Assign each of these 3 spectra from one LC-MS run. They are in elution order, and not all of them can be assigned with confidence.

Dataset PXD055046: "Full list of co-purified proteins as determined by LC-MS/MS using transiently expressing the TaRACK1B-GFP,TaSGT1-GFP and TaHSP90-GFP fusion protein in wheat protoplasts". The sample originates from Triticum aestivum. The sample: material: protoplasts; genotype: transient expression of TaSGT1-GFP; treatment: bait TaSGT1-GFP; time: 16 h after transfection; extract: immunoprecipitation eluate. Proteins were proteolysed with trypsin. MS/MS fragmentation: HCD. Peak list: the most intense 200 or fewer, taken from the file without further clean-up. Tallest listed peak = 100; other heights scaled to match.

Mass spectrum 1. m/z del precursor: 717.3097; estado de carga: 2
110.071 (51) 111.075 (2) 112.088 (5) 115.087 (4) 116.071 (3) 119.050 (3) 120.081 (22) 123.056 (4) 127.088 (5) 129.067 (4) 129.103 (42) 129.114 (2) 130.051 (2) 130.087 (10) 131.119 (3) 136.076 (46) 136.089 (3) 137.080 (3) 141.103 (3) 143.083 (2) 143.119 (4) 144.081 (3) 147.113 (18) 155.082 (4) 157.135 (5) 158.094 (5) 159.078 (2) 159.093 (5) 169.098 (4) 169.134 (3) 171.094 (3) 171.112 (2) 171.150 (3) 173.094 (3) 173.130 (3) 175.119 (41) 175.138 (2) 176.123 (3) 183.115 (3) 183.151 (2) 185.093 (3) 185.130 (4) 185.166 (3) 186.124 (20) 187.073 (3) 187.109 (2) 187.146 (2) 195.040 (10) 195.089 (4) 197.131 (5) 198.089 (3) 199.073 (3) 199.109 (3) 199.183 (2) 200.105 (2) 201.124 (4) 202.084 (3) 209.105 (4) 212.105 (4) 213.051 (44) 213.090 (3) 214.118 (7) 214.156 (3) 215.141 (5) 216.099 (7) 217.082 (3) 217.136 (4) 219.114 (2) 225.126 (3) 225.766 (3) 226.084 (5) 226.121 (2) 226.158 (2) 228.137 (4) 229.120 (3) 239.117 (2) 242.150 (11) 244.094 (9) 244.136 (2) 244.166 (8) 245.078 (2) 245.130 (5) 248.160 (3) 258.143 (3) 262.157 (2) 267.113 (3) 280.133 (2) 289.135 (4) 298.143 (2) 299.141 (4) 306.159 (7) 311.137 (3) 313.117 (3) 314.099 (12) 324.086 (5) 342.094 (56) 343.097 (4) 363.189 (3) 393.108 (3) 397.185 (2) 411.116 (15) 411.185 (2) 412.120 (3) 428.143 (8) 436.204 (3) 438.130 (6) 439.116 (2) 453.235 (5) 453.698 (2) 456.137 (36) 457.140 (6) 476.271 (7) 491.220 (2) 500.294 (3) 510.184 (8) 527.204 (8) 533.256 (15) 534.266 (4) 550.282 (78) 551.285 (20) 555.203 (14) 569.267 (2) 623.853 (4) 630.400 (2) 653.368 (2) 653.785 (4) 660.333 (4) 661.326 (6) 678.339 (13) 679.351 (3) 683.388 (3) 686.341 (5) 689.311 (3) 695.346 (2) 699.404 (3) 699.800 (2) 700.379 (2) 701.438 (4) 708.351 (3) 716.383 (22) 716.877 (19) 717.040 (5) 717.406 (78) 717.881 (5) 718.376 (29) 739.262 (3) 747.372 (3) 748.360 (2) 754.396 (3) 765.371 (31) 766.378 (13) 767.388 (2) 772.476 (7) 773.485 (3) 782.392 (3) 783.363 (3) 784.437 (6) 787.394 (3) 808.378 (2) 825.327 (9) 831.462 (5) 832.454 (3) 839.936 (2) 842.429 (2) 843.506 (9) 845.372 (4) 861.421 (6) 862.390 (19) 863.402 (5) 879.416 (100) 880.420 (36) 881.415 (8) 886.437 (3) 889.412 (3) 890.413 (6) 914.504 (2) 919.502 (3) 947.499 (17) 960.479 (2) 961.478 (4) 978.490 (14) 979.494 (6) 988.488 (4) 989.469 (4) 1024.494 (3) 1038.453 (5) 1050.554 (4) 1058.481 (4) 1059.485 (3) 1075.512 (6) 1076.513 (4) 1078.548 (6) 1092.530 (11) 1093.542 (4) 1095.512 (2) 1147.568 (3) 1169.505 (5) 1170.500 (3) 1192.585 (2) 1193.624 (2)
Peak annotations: 175.119 is y1 +R, 306.159 is y2 +M, 550.282 is y4 +PF, 678.339 is y5 +Q, 765.371 is y6 +S, 879.416 is y7 +N, 978.490 is y8 +V, 1092.530 is y9 +N, 213.051 is b2 +D(-18.01)D, 342.094 is b3 +E, 456.137 is b4 +N, 555.203 is b5 +V, 158.094 is y1-NH3, 289.135 is y2-NH3, 436.204 is y3-NH3, 533.256 is y4-NH3, 862.390 is y7-NH3, 960.479 is y8-H2O, 1075.512 is y9-NH3, 195.040 is b2-H2O, 324.086 is b3-H2O, 438.130 is b4-H2O, 739.262 is b7-NH3, 314.099 is a3, 428.143 is a4, 186.124 is int. NV-CO, 198.089 is int. SQ-H2O, 202.084 is int. NS, 214.118 is int. NV, 216.099 is int. SQ, 217.082 is int. DE-CO, 217.136 is int. PF-CO, 226.084 is int. EN-H2O, 226.121 is int. QP, 244.094 is int. EN, 245.078 is int. DE, 245.130 is int. PF, 112.088 is imm. R-NH3, 120.081 is imm. F, 129.114 is imm. R, 176.123 is y1 M+1, 343.097 is b3 M+1, 457.140 is b4 M+1, 551.285 is y4 M+1, 766.378 is y6 M+1, 767.388 is y6 M+2, 880.420 is y7 M+1, 979.494 is y8 M+1, 1076.513 is y9-NH3 M+1, 1093.542 is y9 M+1
Likeliest peptide: D(-18.01)DENVNSQPFMR
Probability correct: 0.45
Lower-ranked matches: DD(-18.01)ENVNSQPFMR (confidence 0.45)

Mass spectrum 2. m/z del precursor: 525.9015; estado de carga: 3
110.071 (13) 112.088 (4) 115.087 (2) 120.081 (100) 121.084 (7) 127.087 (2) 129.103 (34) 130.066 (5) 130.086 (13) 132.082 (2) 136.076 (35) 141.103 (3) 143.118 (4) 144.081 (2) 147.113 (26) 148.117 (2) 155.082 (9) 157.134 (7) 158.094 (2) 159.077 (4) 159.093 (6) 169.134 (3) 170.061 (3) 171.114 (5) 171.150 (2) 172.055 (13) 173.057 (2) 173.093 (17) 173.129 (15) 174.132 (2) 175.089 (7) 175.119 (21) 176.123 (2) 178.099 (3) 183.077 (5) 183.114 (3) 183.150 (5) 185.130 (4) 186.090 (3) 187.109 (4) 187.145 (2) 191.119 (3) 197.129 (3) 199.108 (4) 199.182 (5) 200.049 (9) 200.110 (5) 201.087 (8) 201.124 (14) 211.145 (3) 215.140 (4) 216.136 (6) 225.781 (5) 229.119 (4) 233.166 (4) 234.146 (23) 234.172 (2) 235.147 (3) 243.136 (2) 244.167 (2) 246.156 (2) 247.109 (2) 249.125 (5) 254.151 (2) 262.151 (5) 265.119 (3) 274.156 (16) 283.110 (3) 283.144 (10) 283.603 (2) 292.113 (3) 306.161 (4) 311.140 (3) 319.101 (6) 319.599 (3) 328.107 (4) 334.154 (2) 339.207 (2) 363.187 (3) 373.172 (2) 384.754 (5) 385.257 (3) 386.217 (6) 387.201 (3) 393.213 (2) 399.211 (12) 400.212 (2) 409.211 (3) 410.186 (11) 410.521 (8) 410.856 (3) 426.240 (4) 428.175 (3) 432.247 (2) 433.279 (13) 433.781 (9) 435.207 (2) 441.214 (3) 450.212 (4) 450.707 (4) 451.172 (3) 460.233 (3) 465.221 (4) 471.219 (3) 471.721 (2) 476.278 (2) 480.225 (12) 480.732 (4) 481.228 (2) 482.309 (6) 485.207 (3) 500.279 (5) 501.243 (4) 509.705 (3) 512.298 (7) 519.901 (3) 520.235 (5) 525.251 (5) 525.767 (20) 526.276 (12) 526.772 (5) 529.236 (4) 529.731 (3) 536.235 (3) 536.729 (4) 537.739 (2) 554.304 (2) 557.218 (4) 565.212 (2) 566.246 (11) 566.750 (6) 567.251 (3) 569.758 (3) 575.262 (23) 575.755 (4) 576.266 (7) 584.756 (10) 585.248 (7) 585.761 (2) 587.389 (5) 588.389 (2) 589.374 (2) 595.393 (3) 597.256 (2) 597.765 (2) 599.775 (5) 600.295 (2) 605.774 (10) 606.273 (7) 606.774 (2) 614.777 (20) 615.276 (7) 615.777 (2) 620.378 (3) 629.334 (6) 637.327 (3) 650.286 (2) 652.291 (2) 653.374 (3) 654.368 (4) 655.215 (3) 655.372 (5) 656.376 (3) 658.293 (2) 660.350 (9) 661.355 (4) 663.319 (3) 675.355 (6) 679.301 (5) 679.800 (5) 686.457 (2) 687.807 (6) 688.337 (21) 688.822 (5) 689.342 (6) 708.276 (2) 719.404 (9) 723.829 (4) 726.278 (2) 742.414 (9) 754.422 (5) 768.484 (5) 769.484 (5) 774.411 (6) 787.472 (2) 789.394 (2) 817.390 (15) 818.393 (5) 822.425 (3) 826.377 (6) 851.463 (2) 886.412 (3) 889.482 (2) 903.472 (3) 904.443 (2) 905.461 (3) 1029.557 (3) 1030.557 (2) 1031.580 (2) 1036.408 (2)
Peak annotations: 175.119 is y1 +R, 262.151 is y2 +S, 399.211 is y3 +H, 200.110 is y3^2, 512.298 is y4 +L, 675.355 is y5 +Y, 822.425 is y6 +F, 566.246 is y9^2 +GD(+37.95)V, 614.777 is y10^2 +P, 410.186 is y10^3, 723.829 is y12^2 +AF, 201.087 is b2 +EA, 158.094 is y1-NH3, 605.774 is y10-H2O^2, 679.301 is y11-H2O^2, 183.077 is b2-H2O, 173.093 is a2, 519.901 is parent-H2O^3, 501.243 is int. YLHS, 110.071 is imm. H, 112.088 is imm. R-NH3, 120.081 is imm. F, 136.076 is imm. Y, 121.084 is imm. F M+1, 176.123 is y1 M+1, 400.212 is y3 M+1, 410.521 is y10^3 M+1, 410.856 is y10^3 M+2, 520.235 is parent-H2O^3 M+1, 566.750 is y9^2 M+1, 567.251 is y9^2 M+2, 606.273 is y10-H2O^2 M+1, 606.774 is y10-H2O^2 M+2, 615.276 is y10^2 M+1, 615.777 is y10^2 M+2, 679.800 is y11-H2O^2 M+1
Likeliest peptide: EAFPGDVFYLHSR, carrying a calcium ion in place of two protons (+37.947 Da) at an undetermined site
Probability correct: 0.90

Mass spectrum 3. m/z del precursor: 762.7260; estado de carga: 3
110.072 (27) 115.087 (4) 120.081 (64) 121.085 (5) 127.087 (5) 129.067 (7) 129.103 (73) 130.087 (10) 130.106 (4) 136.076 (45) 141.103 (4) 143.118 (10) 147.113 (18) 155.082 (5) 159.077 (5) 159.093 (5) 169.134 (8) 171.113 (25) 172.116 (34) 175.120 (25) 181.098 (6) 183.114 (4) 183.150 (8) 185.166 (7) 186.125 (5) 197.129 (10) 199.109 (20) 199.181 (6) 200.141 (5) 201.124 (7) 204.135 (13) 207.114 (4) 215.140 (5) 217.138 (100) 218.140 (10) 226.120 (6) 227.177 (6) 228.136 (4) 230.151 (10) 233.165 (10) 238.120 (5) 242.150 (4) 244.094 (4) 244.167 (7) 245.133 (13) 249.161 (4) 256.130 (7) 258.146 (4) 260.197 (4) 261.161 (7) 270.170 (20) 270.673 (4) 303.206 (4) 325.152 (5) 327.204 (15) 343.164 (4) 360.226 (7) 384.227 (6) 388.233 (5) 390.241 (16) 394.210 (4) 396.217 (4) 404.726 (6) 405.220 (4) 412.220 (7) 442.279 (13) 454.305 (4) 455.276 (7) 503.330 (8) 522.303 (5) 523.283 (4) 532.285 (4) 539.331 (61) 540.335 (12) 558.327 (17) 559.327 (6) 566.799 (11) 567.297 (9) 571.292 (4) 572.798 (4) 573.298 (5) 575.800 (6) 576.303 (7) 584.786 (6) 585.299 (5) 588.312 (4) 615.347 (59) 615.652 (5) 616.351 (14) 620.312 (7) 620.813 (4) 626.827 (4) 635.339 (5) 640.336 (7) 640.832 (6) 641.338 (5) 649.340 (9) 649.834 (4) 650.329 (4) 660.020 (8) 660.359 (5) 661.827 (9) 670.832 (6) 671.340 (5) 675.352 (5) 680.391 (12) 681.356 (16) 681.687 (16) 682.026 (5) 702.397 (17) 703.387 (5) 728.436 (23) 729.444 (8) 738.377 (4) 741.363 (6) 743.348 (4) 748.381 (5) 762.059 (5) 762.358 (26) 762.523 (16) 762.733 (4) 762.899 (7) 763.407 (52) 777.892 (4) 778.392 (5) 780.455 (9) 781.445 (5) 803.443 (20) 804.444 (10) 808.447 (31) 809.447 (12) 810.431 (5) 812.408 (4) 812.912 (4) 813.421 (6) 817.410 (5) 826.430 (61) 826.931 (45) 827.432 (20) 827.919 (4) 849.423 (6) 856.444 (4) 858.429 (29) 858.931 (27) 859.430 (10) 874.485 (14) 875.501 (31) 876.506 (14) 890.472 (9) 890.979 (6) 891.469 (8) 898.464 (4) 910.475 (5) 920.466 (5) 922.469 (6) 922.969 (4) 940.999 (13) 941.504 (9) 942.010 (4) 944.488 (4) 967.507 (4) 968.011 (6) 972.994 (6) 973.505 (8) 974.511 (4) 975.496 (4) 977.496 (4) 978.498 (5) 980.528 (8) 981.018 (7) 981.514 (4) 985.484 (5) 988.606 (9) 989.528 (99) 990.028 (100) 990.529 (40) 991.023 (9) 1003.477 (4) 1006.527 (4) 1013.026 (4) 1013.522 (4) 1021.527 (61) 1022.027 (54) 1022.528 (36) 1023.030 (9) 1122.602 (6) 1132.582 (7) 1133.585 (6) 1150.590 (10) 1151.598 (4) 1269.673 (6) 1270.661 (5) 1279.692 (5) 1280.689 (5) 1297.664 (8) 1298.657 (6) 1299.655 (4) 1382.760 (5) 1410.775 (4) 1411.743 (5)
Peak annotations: 175.120 is y1 +R, 442.279 is y4 +PLG, 539.331 is y5 +P, 270.170 is y5^2, 702.397 is y6 +Y, 803.443 is y7 +T, 874.485 is y8 +A, 1122.602 is y10 +TF, 858.429 is y15^2, 922.469 is y16^2 +K, 972.994 is y17^2 +T, 1021.527 is y18^2 +P, 681.356 is y18^3, 245.133 is b2 +MI, 522.303 is y5-NH3, 826.430 is y15-CH4SO^2, 849.423 is y15-H2O^2, 890.472 is y16-CH4SO^2, 940.999 is y17-CH4SO^2, 989.528 is y18-CH4SO^2, 217.138 is a2, 762.733 is parent^3, 327.204 is int. PTK, 571.292 is int. PTKPM(+15.99), 120.081 is imm. F, 136.076 is imm. Y, 121.085 is imm. F M+1, 218.140 is a2 M+1, 270.673 is y5^2 M+1, 540.335 is y5 M+1, 681.687 is y18^3 M+1, 682.026 is y18^3 M+2, 804.444 is y7 M+1, 826.931 is y15-CH4SO^2 M+1, 827.432 is y15-CH4SO^2 M+2, 858.931 is y15^2 M+1, 859.430 is y15^2 M+2, 890.979 is y16-CH4SO^2 M+1, 922.969 is y16^2 M+1, 941.504 is y17-CH4SO^2 M+1, 942.010 is y17-CH4SO^2 M+2, 990.028 is y18-CH4SO^2 M+1, 990.529 is y18-CH4SO^2 M+2, 991.023 is y18-CH4SO^2 M+3, 1022.027 is y18^2 M+1, 1022.528 is y18^2 M+2, 1023.030 is y18^2 M+3
Likeliest peptide: MIPTKPM(+15.99)VVETFATYPPLGR with a sodium ion in place of a proton (+21.982 Da) (unlocalised)
Probability correct: 0.85